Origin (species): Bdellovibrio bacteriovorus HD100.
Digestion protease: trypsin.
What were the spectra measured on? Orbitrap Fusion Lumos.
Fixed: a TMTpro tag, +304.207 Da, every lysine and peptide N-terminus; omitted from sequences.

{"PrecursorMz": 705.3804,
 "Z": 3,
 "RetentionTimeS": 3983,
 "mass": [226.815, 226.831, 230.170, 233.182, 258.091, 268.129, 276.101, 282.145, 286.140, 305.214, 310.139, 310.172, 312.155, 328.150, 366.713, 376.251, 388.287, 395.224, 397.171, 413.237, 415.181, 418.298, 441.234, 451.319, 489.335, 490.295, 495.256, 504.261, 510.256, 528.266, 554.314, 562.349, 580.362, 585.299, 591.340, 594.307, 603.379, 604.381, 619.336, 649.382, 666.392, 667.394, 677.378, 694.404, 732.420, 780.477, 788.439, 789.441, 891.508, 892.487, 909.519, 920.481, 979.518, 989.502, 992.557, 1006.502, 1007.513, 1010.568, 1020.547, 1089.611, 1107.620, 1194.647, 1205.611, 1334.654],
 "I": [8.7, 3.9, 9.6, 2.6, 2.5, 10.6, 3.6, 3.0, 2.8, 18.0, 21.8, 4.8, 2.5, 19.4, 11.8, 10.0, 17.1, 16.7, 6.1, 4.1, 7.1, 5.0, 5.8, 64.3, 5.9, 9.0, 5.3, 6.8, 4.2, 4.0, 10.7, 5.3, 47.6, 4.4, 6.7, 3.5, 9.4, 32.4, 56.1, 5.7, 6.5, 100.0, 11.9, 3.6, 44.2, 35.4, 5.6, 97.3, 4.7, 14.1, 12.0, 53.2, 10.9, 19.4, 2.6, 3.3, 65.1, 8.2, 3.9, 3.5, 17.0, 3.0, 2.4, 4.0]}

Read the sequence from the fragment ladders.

The precursor at m/z 705.3804, charge 3+, has a neutral mass of 2113.119 Da.

y ladder as read from the C-terminus, with water plus a proton (19.018) as the base:
y1 451.319: +432.301 = K(+304.21)
y2 580.362: +129.043 = E
y3 667.394: +87.032 = S
y4 780.477: +113.083 = L/I
y5 909.519: +129.042 = E
y6 1010.568: +101.049 = T
y7 1107.620: +97.052 = P
y8 1194.647: +87.027 = S
Remainder from the last y ion to MH+: 919.48 = an unassigned stretch

b ions, from the N-terminus, starting at a proton (1.007):
b1 376.251: +375.244 = A with the terminal +304.21
b2 490.295: +114.044 = N
b3 619.336: +129.041 = E
b4 732.420: +113.084 = L/I
b5 789.441: +57.021 = G
b6 920.481: +131.040 = M
b7 1007.513: +87.032 = S
b9 1205.611: +198.098 = maybe P + T; order not shown
b10 1334.654: +129.043 = E

ANELGMSPTELSEK, calculated mass 2113.122 Da, is the peptide that was matched. The steps do not tell L from I, so the letters chosen there are not shown by the ladders.

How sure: very high
Peak annotations: GMS-H2O internal = 258.091, SPT-H2O internal = 268.129, GMS internal = 276.101, SPT internal = 286.140, intact tag = 305.214, PTE-H2O internal = 310.139, PTE internal = 328.150, b1 = 376.251, SPTE internal = 415.181, PTEL internal = 441.234, y1 = 451.319, b2 = 490.295, PTELS internal = 528.266, y7 2+ = 554.314, y2-H2O = 562.349, y2 = 580.362, a3 = 591.340, b3 = 619.336, y3-H2O = 649.382, y3 = 667.394, b4 = 732.420, y4 = 780.477, b5 = 789.441, y5-H2O = 891.508, y5-NH3 = 892.487, y5 = 909.519, b6 = 920.481, a7 = 979.518, b7-H2O = 989.502, y6-H2O = 992.557, b7 = 1007.513, y6 = 1010.568, y7-H2O = 1089.611, y7 = 1107.620, y8 = 1194.647, b9 = 1205.611, b10 = 1334.654